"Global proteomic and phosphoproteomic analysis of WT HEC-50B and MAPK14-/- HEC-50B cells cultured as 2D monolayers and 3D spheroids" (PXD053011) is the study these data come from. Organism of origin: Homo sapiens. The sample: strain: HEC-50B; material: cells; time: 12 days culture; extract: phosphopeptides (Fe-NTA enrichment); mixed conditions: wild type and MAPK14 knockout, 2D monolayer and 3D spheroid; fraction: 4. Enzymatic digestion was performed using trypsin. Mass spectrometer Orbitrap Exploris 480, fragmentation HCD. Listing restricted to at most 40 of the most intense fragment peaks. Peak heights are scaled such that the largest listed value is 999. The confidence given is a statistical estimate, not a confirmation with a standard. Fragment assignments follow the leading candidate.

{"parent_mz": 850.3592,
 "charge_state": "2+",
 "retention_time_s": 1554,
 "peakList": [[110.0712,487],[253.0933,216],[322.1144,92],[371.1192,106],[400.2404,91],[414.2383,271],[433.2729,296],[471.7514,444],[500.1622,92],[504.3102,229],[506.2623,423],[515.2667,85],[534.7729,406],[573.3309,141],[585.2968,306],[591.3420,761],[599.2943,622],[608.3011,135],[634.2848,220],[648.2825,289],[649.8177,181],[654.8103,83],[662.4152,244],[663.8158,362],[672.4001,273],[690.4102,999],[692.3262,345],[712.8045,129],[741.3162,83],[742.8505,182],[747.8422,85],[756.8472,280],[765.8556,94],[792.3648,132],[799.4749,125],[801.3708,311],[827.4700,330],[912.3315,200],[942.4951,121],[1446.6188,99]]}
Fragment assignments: 433.27 is b_1, 504.31 is b_2, 591.34 is b_3, 690.41 is b_4, 827.47 is b_5, 942.50 is b_6, 471.75 is b_6++, 648.28 is b_9++, 712.80 is b_10++, 741.32 is b_11++, 912.33 is y_9-H3PO4, 573.33 is b_3-H2O, 672.40 is b_4-H2O, 506.26 is b_7-H3PO4++, 534.77 is b_8-H3PO4++, 599.29 is b_9-H3PO4++, 663.82 is b_10-H3PO4++, 692.33 is b_11-H3PO4++, 756.85 is b_12-H3PO4++, 662.42 is a_4, 799.47 is a_5, 801.37 is prec-H3PO4++, 253.09 is HD internal, 110.07 is immonium H
Suggested sequence: [TMTpro]-QASVHDS[Phospho]GEEGEA (99%)
Modifications: a TMTpro tag on the N-terminus and phosphorylation on S7 | Chemical formula: C59[13C]7H104N17[15N]2O31P | Theoretical neutral mass: 1698.7059 Da | Precursor error: -1.2 ppm | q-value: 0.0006 | Protein: Protein phosphatase Slingshot homolog 3 (SSH3, Q8TE77) | Position in protein: 647-659 | Protein's organism: Homo sapiens